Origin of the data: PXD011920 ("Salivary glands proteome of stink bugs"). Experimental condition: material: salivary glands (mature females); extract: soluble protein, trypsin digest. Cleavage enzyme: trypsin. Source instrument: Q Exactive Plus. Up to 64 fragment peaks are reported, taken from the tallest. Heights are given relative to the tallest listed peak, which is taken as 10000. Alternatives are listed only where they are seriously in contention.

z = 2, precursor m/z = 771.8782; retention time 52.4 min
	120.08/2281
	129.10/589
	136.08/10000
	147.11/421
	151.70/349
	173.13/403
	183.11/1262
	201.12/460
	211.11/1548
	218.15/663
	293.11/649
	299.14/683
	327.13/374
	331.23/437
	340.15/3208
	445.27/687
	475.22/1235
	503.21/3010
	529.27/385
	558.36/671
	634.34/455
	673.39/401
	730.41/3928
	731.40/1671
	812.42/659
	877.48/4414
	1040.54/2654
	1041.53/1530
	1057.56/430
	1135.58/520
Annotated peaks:
147.11 y1 +K
218.15 y2 +A
331.23 y3 +L
445.27 y4 +N
558.36 y5 +I
673.39 y6 +D
730.41 y7 +G
877.48 y8 +F
1040.54 y9 +Y
211.11 b2 +(pyro)-QV
340.15 b3 +E
503.21 b4 +Y
129.10 y1-18
201.12 y2-17
183.11 a2
475.22 a4
293.11 internal-EY
299.14 internal-YY-28
327.13 internal-YY
120.08 imm. F
136.08 imm. Y
Possible peptides:
1. (pyro)-QVEYYFGDINLAK - firm, 99%
Molecular formula: C73H103N15O22; Bonds covered: 11 of 12; Neutral mass: 1541.742 Da